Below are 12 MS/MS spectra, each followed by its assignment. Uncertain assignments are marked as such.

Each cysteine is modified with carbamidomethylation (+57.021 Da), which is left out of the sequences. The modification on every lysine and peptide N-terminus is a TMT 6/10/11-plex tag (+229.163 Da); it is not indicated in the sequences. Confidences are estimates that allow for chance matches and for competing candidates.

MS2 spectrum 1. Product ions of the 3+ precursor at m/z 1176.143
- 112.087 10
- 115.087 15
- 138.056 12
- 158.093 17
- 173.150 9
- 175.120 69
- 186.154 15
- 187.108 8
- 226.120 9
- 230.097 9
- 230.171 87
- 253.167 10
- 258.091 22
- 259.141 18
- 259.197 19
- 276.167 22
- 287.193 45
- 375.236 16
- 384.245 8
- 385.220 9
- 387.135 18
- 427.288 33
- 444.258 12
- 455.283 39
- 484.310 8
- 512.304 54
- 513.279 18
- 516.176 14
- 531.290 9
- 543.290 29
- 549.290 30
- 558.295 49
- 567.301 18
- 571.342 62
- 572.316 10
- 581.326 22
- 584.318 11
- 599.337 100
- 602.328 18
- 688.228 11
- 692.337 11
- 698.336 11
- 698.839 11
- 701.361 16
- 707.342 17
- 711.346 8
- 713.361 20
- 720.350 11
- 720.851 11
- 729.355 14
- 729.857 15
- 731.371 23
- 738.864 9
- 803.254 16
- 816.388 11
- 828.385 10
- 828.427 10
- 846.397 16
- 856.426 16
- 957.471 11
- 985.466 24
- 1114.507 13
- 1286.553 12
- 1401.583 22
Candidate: GPAGSPCEEGDDVEEDGTS[+79.9663]DLRDEASS[+79.9663]VTR (tentative); else GPAGSPCEEGDDVEEDGT[+79.9663]SDLRDEASS[+79.9663]VTR (doubtful); else GPAGSPCEEGDDVEEDGTS[+79.9663]DLRDEAS[+79.9663]SVTR (doubtful)
The doubt is over which residue is modified.
Observed mass: 3525.407 Da
Peak annotations (best match):
ion	m/z
y1	175.120
y2	276.167
y3	375.236
b1	287.193
b2	384.245
b3	455.283
b4	512.304
b5	599.337
b7	856.426
b8	985.466
b9	1114.507
b11	1286.553
b12	1401.583
y1-NH3	158.093
y2-NH3	259.141
y4-H3PO4	444.258
y5-H3PO4	531.290
y6-H3PO4	602.328
y7-H3PO4	731.371
y8-H3PO4	846.397
y10-H3PO4++	558.295
b5-H2O	581.326
a1	259.197
a3	427.288
a4	484.310
a5	571.342
a7	828.427
a8	957.471
internal PAG	226.120
internal PC-CO	230.097
internal PC	258.091
internal DLR	385.220
internal PCE	387.135
internal PCEE	516.176
internal PCEEGD	688.228
Imm-R-NH3	112.087
tag ion	230.171

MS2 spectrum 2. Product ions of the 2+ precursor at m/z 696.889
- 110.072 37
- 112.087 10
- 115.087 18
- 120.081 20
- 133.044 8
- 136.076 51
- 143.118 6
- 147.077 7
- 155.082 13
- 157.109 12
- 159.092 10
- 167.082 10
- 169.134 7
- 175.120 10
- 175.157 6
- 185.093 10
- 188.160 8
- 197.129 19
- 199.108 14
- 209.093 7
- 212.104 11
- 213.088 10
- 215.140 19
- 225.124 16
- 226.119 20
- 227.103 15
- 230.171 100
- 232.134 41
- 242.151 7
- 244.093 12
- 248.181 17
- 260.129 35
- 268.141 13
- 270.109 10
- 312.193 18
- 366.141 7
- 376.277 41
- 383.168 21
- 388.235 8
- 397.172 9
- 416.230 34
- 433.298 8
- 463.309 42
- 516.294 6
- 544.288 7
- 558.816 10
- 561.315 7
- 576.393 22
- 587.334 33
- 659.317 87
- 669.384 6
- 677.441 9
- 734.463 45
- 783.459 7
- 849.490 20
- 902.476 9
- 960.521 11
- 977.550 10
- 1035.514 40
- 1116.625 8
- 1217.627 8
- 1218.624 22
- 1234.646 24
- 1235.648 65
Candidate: KM[+15.9949]DQPSGR (confident)
Molecular formula: C52[13C]8H103N15[15N]2O18S
Intensity explained: 33%
Observed mass: 1391.763 Da
Peak annotations:
ion	m/z
y1	175.120
y2	232.134
y4	416.230
y5	544.288
y6	659.317
b2	734.463
b3	849.490
b4	977.550
b7	1218.624
y1-H2O	157.109
b4-NH3	960.521
Imm-R-NH3	112.087
tag ion	230.171

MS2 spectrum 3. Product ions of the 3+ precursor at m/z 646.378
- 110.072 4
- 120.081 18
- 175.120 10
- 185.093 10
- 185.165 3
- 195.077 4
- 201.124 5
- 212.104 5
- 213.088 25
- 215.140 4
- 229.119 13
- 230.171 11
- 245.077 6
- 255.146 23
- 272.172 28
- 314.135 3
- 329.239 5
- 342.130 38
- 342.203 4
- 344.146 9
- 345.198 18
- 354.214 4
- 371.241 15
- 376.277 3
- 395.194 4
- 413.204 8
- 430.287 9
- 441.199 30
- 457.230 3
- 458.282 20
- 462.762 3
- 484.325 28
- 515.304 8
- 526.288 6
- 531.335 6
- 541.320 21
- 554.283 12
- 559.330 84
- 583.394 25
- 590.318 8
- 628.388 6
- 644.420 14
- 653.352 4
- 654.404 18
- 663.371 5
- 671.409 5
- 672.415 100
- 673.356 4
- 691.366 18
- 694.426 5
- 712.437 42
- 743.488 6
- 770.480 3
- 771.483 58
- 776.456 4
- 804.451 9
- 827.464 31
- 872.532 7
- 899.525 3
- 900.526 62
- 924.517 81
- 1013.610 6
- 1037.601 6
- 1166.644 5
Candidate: N[+0.9840]LTIVELPDEVIVPR (confident)
Molecular formula: C85[13C]4H150N19[15N]O27
Intensity explained: 87%
Observed mass: 1936.112 Da
Peak annotations:
ion	m/z
y1	175.120
y2	272.172
y3	371.241
y4	484.325
y5	583.394
y6	712.437
y7	827.464
y8	924.517
y8++	462.762
y9	1037.601
y10	1166.644
b1	345.198
b2	458.282
b3	559.330
b4	672.415
b5	771.483
b6	900.526
b7	1013.610
y2-NH3	255.146
y3-NH3	354.214
y6-H2O	694.426
b3-H2O	541.320
b4-H2O	654.404
a2	430.287
a3	531.335
a4	644.420
a5	743.488
a6	872.532
internal PD-CO	185.093
internal VE-CO	201.124
internal PD	213.088
internal LT	215.140
internal VE	229.119
internal DE	245.077
internal PDE	342.130
internal IVE	342.203
internal DEV	344.146
internal PDEV	441.199
internal DEVI	457.230
internal PDEVI	554.283
internal PDEVIV	653.352
tag ion	230.171

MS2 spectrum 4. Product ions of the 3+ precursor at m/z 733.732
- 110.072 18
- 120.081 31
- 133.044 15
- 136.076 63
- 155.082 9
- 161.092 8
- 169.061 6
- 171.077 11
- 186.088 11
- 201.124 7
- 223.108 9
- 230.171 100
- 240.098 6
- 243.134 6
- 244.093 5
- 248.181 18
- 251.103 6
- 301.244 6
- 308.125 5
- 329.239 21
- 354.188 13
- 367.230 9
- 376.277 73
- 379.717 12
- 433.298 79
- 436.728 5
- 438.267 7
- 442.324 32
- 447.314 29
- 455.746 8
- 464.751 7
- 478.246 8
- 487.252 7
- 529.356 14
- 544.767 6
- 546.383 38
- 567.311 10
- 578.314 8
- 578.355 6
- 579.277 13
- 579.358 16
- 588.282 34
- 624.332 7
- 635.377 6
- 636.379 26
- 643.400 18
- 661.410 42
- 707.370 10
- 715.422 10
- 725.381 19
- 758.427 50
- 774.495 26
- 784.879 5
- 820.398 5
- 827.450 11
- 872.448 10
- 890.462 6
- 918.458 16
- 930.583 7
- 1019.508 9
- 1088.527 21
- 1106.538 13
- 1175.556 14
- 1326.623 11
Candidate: VISNN[+0.9840]CTSYGVLDIGK (fairly confident)
Molecular formula: C90[13C]8H161N21[15N]2O31S
Intensity explained: 61%
Observed mass: 2198.174 Da
Peak annotations:
ion	m/z
y1	376.277
y2	433.298
y3	546.383
y4	661.410
y5	774.495
y7	930.583
b1	329.239
b2	442.324
b3	529.356
b4	643.400
b5	758.427
b6	918.458
b7	1019.508
b8	1106.538
b10	1326.623
b8-H2O	1088.527
a1	301.244
a6	890.462
internal IS	201.124
internal SY-CO	223.108
internal SY	251.103
internal SYG	308.125
Imm-C(cam)	133.044
Imm-Y	136.076
tag ion	230.171

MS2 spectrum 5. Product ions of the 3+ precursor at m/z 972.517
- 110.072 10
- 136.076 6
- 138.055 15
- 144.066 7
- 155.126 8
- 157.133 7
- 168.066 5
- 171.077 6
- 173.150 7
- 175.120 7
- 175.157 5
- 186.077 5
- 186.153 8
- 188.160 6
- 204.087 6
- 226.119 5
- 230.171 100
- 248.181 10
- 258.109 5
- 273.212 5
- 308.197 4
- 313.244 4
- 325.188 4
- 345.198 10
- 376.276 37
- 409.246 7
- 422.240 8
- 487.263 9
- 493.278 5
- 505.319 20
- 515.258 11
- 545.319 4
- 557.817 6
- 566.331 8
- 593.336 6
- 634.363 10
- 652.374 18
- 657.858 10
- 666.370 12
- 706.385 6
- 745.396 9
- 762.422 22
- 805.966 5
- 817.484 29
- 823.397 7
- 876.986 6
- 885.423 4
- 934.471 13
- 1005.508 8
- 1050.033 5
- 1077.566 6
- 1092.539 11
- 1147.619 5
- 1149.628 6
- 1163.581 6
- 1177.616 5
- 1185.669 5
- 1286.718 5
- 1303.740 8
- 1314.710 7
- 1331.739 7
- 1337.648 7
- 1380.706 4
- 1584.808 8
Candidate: DKN[+0.9840]GTRAEPPLNASAGDQEEK (confident)
Molecular formula: C114[13C]12H206N31[15N]3O44
Intensity explained: 65%
Observed mass: 2914.529 Da
Peak annotations:
ion	m/z
y1	376.276
y2	505.319
y3	634.363
y4	762.422
y6	934.471
y7	1005.508
y8	1092.539
y9	1163.581
y13	1584.808
y18++	1050.033
b1	345.198
b3	817.484
b3++	409.246
b6++	566.331
b8	1331.739
b8++	666.370
b12++	876.986
b17++	1077.566
y4-NH3	745.396
b6-NH3++	557.817
b7-NH3	1185.669
b7-NH3++	593.336
b8-NH3	1314.710
b8-NH3++	657.858
b9-NH3++	706.385
a8	1303.740
internal QE	258.109
internal PPL	308.197
internal PLN	325.188
internal PPLN	422.240
internal PPLNA	493.278
tag ion	230.171

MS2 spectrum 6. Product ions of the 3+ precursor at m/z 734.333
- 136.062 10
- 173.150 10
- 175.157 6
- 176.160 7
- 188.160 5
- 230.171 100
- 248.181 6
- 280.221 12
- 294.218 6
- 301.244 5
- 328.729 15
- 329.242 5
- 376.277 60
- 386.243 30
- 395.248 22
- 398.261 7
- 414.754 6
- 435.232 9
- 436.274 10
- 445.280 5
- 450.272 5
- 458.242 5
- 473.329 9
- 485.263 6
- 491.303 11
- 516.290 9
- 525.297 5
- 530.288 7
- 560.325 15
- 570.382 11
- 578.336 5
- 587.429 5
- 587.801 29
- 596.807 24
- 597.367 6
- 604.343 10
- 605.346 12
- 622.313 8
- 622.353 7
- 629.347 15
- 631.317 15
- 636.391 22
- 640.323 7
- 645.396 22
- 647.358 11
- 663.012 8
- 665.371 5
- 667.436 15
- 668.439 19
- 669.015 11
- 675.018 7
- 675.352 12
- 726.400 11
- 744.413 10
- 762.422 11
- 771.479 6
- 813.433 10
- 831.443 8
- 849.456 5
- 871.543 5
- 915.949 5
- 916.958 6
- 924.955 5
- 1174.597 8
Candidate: KS[+79.9663]DGACDS[+79.9663]PSSDK (leaning); else KS[+79.9663]DGACDSPS[+79.9663]SDK (doubtful); else KS[+79.9663]DGACDSPSS[+79.9663]DK (doubtful)
The doubt is over which residue is modified.
Observed mass: 2199.977 Da
Peak annotations (best match):
ion	m/z
y1	376.277
y2	491.303
y3	578.336
y4	665.371
y5	762.422
b1	587.429
b1++	294.218
b3++	435.232
y3-H2O	560.325
y4-H2O	647.358
y5-H2O	744.413
y6-H3PO4	831.443
b2-H3PO4++	328.729
b3-H3PO4	771.479
b3-H3PO4++	386.243
b4-H3PO4++	414.754
b5-H3PO4++	450.272
b6-H3PO4++	530.288
b7-H3PO4	1174.597
b7-H3PO4++	587.801
tag ion	230.171

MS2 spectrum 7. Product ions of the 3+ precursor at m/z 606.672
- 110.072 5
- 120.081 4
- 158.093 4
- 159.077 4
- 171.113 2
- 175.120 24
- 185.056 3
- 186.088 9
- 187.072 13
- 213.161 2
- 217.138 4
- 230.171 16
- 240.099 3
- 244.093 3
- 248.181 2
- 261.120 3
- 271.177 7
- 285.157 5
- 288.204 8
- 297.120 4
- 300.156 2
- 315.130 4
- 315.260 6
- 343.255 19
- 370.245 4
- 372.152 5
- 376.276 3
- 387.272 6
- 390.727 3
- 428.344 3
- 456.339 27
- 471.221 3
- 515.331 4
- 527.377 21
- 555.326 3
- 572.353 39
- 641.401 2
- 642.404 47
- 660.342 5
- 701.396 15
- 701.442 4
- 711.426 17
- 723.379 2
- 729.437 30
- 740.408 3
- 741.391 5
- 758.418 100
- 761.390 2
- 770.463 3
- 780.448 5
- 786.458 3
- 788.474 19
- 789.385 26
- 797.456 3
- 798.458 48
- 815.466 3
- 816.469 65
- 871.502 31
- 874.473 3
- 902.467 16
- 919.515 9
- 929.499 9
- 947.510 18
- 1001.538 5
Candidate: LLAN[+0.9840]SSMLGEGQVLR (confident)
Molecular formula: C75[13C]4H137N20[15N]O25S
Intensity explained: 85%
Observed mass: 1816.994 Da
Peak annotations:
ion	m/z
y1	175.120
y2	288.204
y3	387.272
y4	515.331
y5	572.353
y6	701.396
y7	758.418
y8	871.502
b1	343.255
b2	456.339
b3	527.377
b4	642.404
b5	729.437
b6	816.469
b7	947.510
y1-NH3	158.093
y2-NH3	271.177
y3-NH3	370.245
y5-NH3	555.326
y7-H2O	740.408
y7-NH3	741.391
b5-H2O	711.426
b6-H2O	798.458
b7-H2O	929.499
a1	315.260
a2	428.344
a5	701.442
a6	788.474
a7	919.515
internal AN[+0.9840]-CO	159.077
internal LG	171.113
internal GQ	186.088
internal AN[+0.9840]	187.072
internal VL	213.161
internal GEG	244.093
internal GQV	285.157
internal EGQ-H2O	297.120
internal LAN[+0.9840]	300.156
internal EGQ	315.130
internal GEGQ	372.152
tag ion	230.171

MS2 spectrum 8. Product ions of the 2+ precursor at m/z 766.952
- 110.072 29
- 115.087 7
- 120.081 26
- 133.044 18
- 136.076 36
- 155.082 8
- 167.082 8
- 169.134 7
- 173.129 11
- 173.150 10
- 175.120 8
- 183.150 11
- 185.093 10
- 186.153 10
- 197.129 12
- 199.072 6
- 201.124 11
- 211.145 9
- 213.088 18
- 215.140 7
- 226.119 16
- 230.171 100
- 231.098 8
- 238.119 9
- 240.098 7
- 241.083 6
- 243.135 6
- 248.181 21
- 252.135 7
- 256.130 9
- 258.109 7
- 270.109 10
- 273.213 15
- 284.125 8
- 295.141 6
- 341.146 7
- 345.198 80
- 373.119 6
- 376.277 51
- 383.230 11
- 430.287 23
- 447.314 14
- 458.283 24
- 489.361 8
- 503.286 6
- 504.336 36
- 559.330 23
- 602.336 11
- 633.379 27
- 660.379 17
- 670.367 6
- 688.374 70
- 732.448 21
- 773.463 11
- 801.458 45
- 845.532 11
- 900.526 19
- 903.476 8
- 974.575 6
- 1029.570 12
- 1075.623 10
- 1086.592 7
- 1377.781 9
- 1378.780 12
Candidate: DLTQ[+0.9840]RIEAK (fairly confident)
Molecular formula: C61[13C]8H119N15[15N]2O21
Intensity explained: 38%
Observed mass: 1531.889 Da
Peak annotations:
ion	m/z
y1	376.277
y2	447.314
b1	345.198
b2	458.283
b3	559.330
b4	688.374
b7	1086.592
b4-H2O	670.367
a2	430.287
a4	660.379
tag ion	230.171

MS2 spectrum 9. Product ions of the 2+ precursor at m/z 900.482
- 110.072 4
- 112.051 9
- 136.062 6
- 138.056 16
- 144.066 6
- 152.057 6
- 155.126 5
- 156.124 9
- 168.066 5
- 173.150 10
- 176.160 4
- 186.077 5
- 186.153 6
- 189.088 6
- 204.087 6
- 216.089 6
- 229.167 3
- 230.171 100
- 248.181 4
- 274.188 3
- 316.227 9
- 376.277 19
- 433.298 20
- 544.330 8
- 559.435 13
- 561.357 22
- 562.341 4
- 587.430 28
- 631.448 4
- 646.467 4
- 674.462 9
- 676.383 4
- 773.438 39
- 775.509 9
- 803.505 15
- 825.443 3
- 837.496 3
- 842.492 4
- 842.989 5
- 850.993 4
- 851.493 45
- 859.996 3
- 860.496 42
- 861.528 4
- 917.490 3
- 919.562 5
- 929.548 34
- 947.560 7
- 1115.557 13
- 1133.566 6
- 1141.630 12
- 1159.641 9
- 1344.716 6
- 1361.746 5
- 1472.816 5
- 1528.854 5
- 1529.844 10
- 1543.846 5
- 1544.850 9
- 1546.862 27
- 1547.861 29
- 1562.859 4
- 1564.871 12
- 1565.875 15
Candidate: KSEGS[+79.9663]PN[+0.9840]QGK (fairly confident); else KSEGS[+79.9663]PNQ[+0.9840]GK (doubtful)
The doubt is over which residue is modified.
Molecular formula: C65[13C]12H130N16[15N]3O27P
Intensity explained: 52%
Observed mass: 1798.949 Da
Peak annotations (best match):
ion	m/z
y1	376.277
y2	433.298
y3	561.357
y4	676.383
y5	773.438
b1	587.430
b2	674.462
b3	803.505
y3-NH3	544.330
y9-H3PO4	1115.557
b5-H3PO4	929.548
b7-H3PO4	1141.630
a1	559.435
a2	646.467
a3	775.509
p-H3PO4++	851.493
tag ion	230.171

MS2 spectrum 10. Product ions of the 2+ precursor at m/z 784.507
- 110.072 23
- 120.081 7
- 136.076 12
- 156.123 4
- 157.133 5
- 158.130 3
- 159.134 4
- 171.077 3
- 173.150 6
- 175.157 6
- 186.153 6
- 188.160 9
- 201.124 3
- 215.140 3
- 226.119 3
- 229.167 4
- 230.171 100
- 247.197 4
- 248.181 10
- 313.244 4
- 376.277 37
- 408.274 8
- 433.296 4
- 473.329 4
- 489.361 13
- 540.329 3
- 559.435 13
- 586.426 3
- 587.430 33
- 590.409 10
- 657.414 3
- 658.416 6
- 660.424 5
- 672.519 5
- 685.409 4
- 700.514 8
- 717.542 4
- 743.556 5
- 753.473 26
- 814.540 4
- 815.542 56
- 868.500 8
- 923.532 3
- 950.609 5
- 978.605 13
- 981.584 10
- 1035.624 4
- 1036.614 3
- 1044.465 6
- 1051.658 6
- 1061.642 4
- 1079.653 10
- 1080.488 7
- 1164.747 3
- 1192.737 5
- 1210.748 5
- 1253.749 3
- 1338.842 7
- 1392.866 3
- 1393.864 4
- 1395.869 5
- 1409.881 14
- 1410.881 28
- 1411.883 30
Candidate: KLN[+0.9840]YTLK (confident)
Molecular formula: C65[13C]12H129N12[15N]3O18
Intensity explained: 58%
Observed mass: 1566.999 Da
Peak annotations:
ion	m/z
y1	376.277
y2	489.361
y3	590.409
y4	753.473
y5	868.500
y6	981.584
b1	587.430
b2	700.514
b3	815.542
b4	978.605
b5	1079.653
b5++	540.329
b6	1192.737
b5-H2O	1061.642
a1	559.435
a2	672.519
a4	950.609
a5	1051.658
a6	1164.747
internal TL	215.140
Imm-Y	136.076
tag ion	230.171

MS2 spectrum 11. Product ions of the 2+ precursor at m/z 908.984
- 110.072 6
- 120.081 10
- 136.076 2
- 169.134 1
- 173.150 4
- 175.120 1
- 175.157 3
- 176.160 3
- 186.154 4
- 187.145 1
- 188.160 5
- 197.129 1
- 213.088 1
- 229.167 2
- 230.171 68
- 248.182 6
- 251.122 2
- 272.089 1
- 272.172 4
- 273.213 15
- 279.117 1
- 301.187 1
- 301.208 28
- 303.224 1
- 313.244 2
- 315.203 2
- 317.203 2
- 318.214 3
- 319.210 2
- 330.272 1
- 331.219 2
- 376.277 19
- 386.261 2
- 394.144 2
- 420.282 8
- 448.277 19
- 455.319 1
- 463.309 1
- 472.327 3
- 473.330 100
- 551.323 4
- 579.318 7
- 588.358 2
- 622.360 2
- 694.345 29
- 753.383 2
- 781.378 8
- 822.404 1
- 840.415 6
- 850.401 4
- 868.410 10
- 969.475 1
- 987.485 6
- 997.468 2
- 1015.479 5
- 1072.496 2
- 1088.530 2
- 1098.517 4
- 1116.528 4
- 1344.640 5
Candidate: AFMN[+0.9840]SSFTIDPK (confident)
Molecular formula: C77[13C]8H131N15[15N]2O24S
Intensity explained: 84%
Observed mass: 1815.953 Da
Peak annotations:
ion	m/z
y1	376.277
y2	473.330
y3	588.358
b1	301.208
b2	448.277
b3	579.318
b4	694.345
b5	781.378
b6	868.410
b7	1015.479
b8	1116.528
b10	1344.640
y2-H2O	455.319
b6-H2O	850.401
b7-H2O	997.468
b8-H2O	1098.517
a1	273.213
a2	420.282
a3	551.323
a5	753.383
a6	840.415
a7	987.485
a8	1088.530
internal DP	213.088
internal FM-CO	251.122
internal FM	279.117
internal FMN[+0.9840]	394.144
Imm-F	120.081
tag ion	230.171

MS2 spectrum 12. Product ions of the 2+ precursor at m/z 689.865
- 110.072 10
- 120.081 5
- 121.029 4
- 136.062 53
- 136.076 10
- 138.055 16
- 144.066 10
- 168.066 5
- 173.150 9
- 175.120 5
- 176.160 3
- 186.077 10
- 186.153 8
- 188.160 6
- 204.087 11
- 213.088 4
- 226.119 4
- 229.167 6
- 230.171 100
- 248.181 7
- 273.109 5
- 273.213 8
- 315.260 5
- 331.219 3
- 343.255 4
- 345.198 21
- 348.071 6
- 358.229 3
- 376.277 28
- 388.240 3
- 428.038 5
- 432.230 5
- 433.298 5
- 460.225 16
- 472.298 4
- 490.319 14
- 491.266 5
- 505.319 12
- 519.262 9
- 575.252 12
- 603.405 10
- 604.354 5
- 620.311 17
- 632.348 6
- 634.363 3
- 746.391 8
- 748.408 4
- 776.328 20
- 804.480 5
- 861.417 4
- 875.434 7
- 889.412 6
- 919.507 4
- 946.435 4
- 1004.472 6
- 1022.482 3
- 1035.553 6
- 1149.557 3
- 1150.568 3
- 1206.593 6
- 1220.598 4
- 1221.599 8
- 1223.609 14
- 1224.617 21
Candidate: DDN[+0.9840]SNLGGK (confident)
Molecular formula: C51[13C]8H97N13[15N]2O22
Intensity explained: 40%
Observed mass: 1377.715 Da
Peak annotations:
ion	m/z
y1	376.277
y2	433.298
y3	490.319
y4	603.405
y6	804.480
y7	919.507
b1	345.198
b2	460.225
b3	575.252
b5	776.328
b6	889.412
b7	946.435
a2	432.230
a6	861.417
tag ion	230.171

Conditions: Source organism: Mus musculus. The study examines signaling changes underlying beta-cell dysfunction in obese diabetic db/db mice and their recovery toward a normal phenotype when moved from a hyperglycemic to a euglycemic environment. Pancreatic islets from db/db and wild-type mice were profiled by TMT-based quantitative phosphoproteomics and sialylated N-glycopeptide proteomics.